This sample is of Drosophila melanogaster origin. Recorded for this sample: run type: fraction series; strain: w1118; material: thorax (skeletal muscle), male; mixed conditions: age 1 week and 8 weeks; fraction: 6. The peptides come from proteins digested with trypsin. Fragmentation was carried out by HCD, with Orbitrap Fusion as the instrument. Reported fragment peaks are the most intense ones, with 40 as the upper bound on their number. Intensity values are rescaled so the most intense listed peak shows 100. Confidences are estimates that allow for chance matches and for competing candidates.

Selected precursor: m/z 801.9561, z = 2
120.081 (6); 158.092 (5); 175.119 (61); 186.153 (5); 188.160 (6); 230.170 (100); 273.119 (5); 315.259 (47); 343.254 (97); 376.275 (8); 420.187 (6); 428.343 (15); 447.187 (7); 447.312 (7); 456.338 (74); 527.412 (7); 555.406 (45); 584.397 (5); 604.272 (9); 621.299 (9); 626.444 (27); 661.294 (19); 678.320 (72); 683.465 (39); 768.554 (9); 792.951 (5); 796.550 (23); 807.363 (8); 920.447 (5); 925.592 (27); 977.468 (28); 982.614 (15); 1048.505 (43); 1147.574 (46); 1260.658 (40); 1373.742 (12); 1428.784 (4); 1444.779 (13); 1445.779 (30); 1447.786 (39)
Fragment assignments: 175.119 is y1 +R, 621.299 is y5, 678.320 is y6 +G, 807.363 is y7 +E, 920.447 is y8 +L, 977.468 is y9 +G, 1048.505 is y10 +A, 1147.574 is y11 +V, 1260.658 is y12 +I, 343.254 is b1 +(tmt)-L, 456.338 is b2 +I, 555.406 is b3 +V, 626.444 is b4 +A, 683.465 is b5 +G, 796.550 is b6 +L, 925.592 is b7 +E, 982.614 is b8 +G, 1428.784 is b12, 158.092 is y1-NH3, 273.119 is y2-NH3, 420.187 is y3-NH3, 604.272 is y5-NH3, 661.294 is y6-NH3, 315.259 is a1, 428.343 is a2, 527.412 is a3, 768.554 is a6, 792.951 is parent-H2O++, 447.187 is internal PSFD, 120.081 is imm F, 230.170 is tag ion
Assignment: (tmt)-LIVAGLEGPSFDR
Probability: 99%
Not ruled out: nothing close
Chemical formula: C70[13C]4H120N17[15N]O21
Share of listed intensity explained: 88%
Bonds covered: 9 of 12